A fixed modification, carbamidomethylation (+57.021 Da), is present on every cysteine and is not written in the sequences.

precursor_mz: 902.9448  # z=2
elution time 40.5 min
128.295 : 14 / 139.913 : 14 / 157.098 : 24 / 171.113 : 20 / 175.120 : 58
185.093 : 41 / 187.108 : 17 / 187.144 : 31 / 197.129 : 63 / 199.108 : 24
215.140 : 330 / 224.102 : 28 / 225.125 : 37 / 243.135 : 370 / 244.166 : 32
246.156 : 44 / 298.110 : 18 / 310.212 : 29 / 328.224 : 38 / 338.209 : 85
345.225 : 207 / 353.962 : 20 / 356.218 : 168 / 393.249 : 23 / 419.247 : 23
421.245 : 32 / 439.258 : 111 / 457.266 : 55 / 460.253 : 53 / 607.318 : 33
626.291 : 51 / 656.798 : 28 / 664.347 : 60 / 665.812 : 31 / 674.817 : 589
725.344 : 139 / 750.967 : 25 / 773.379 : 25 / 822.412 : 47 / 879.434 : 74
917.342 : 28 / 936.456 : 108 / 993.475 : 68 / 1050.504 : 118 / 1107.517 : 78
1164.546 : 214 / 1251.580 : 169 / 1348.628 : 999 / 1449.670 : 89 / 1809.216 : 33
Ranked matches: {"ELLTPSGGGGGGGTGFDVAR": "confident"}
Modified residues: none
Calculated mass: 1803.8751 Da
Error: -0.1 ppm
Fragment annotation:
internal PS-28	157.098
internal VA	171.113
y1	175.120
internal PS	185.093
internal TP	199.108
a2	215.140
b2-18	225.125
b2	243.135
y2	246.156
a3	328.224
b3-18	338.209
y3	345.225
b3	356.218
b4-18	439.258
b4	457.266
y4	460.253
y5	607.318
y15(2+)	626.291
y6	664.347
y16-18(2+)	665.812
y16(2+)	674.817
y17(2+)	725.344
y18-17(2+)	773.379
y8	822.412
y9	879.434
y10	936.456
y11	993.475
y12	1050.504
y13	1107.517
y14	1164.546
y15	1251.580
y16	1348.628
y17	1449.670

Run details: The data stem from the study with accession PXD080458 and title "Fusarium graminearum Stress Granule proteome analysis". The specimen is from Fusarium graminearum. Sample details: extract: stress granule-enriched fraction. Digestion enzyme: trypsin. Tandem mass spectra were obtained on Q Exactive.